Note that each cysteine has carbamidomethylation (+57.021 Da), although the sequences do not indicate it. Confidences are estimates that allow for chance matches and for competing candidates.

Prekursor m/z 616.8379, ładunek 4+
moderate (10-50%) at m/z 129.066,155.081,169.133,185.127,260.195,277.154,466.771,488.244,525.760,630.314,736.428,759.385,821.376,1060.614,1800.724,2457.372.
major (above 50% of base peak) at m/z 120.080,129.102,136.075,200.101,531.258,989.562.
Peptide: AGAAPYVQAFDSLLAGPVAEYLKI - 90%
Mods: none
Formula: C116H178N26O33
Monoisotopic mass: 2463.3050 Da
Mass error: +7.1 ppm
Matched intensity: 69%
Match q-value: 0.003
Source protein: Adenylyl cyclase-associated protein 1 (CAP1, Q01518)
Position in protein: 38-61
Taxon: Homo sapiens
Neutral mass: 2463.322 Da
Specificity: one end was not made by the enzyme
Peak assignments: 120.080: Imm-F | 129.066: b2 | 136.075: Imm-Y | 155.081: internal GP | 185.127: internal LA | 200.101: b3 | 260.195: y2 | 277.154: internal YL | 466.771: y8++ | 531.258: b6 | 630.314: b7 | 736.428: y6 | 989.562: y9 | 1060.614: y10

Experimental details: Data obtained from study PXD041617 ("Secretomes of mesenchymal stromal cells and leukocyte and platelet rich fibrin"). The sample was prepared from Homo sapiens. The sample: material: L-PRF conditioned medium; extract: conditioned medium, 3 kDa ultrafiltration. The digestion used trypsin. Instrument and fragmentation method: LTQ Orbitrap Elite, HCD.